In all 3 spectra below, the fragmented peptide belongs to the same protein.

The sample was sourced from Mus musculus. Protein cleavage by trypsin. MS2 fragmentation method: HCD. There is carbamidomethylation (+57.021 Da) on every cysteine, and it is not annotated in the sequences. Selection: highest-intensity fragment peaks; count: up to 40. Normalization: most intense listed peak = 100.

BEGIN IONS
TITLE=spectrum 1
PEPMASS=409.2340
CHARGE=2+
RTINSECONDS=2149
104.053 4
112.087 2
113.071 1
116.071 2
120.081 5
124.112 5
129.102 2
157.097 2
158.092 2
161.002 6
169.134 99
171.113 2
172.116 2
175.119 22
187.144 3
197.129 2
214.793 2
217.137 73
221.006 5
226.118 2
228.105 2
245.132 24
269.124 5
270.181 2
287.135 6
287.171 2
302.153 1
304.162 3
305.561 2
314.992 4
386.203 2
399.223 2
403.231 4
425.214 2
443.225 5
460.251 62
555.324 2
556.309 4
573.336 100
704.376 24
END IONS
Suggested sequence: LMIGVER (very strong, 99%)
Fragment annotation: 573.336 (y5), 217.137 (a2), 460.251 (y4), 245.132 (b2), 704.376 (y6), 175.119 (y1), 287.135 (y2-17), 443.225 (y4-17), 556.309 (y5-17), 104.053 (imm. M), 403.231 (y3), 304.162 (y2), 287.171 (y5^2), 158.092 (y1-17), 129.102 (internal GV-28), 157.097 (internal GV), 399.223 (internal IGVE), 270.181 (internal IGV), 386.203 (y3-17), 171.113 (internal IG), 112.087 (imm. R-17), 555.324 (y5-18), 302.153 (internal MIG)

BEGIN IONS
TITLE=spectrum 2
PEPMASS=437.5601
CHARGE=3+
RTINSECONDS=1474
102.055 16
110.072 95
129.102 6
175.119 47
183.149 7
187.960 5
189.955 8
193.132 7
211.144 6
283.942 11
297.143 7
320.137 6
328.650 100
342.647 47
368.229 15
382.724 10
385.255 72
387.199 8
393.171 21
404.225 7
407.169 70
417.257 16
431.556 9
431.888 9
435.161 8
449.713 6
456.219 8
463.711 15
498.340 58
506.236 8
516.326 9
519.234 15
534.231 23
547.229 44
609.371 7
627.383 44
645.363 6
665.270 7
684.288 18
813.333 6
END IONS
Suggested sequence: RETCHELPIR (very strong, 99%)
Fragment annotation: 110.072 (imm. H), 385.255 (y3), 407.169 (b6^2), 498.340 (y4), 342.647 (b5^2), 175.119 (y1), 627.383 (y5), 547.229 (b4), 684.288 (b5), 102.055 (imm. E), 463.711 (b7^2), 368.229 (y3-17), 519.234 (a4), 382.724 (y6^2), 431.888 (prec-17^3), 431.556 (prec-18^3), 387.199 (b3), 183.149 (internal LP-28), 193.132 (y3^2), 609.371 (y5-18), 211.144 (internal LP), 813.333 (b6)

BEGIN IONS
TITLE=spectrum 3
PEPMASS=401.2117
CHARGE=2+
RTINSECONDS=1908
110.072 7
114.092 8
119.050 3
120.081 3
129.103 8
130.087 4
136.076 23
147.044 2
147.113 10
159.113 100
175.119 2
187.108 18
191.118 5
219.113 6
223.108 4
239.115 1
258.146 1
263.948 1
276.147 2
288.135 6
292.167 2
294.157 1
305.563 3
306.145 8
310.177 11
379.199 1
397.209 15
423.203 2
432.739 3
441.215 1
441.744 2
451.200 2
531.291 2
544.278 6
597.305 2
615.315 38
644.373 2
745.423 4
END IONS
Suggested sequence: SVAFSYK (very strong, 99%)
Fragment annotation: 159.113 (a2), 615.315 (y5), 136.076 (imm. Y), 187.108 (b2), 397.209 (y3), 310.177 (y2), 147.113 (y1), 306.145 (internal AFS), 129.103 (y1-18), 544.278 (y4), 288.135 (internal AFS-18), 219.113 (internal AF), 191.118 (internal AF-28), 130.087 (y1-17), 120.081 (imm. F), 597.305 (y5-18), 292.167 (y2-18), 258.146 (b3), 379.199 (y3-18)

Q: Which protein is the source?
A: Collagen alpha-1(IX) chain (Col9a1, Q05722).

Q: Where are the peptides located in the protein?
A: SVAFSYK (152-158), LMIGVER (183-189), RETCHELPIR (249-258).

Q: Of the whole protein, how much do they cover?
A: Residues covered: 24; residues in the protein: 921; coverage: 3%.